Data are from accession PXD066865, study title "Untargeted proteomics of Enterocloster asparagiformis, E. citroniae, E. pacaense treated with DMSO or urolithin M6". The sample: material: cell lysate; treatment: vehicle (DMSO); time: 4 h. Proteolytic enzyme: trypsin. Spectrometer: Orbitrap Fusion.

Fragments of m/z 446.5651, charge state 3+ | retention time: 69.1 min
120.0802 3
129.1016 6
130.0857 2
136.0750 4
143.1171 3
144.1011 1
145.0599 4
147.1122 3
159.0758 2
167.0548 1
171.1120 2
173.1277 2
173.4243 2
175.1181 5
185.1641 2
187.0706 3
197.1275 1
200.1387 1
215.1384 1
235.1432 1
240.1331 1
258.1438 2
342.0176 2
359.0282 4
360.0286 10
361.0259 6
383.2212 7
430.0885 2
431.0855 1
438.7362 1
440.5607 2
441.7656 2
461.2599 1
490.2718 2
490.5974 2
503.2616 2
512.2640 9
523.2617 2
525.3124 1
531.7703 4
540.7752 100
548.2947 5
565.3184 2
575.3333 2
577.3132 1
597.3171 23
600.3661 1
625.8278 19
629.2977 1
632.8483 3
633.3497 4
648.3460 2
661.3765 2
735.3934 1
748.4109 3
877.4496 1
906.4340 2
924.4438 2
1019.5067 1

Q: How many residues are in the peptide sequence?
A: 12 amino acid residues.

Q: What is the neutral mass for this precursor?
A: 1336.673 Da, i.e. (m/z − 1.00728) × 3.

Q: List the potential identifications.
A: SGLGEESISFRR
Reliability: 99%
Runners-up: none found

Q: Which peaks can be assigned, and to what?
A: immonium F 120.0802; int(GL-28) 143.1171; b2 145.0599; int(GE-28) 159.0758; int(GL) 171.1120; y1 175.1181; int(GE) 187.0706; b3-18 240.1331; b3 258.1438; y6^2 383.2212; y7-18^2 438.7362; precursor-18^3 440.5607; y3-17 461.2599; y8-18^2 503.2616; y8^2 512.2640; y9-18^2 531.7703; y9^2 540.7752; y4-17 548.2947; y4 565.3184; y10^2 597.3171; y11^2 625.8278; y5-17 661.3765; y6-17 748.4109; y7-17 877.4496

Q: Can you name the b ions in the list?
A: b2 and b3.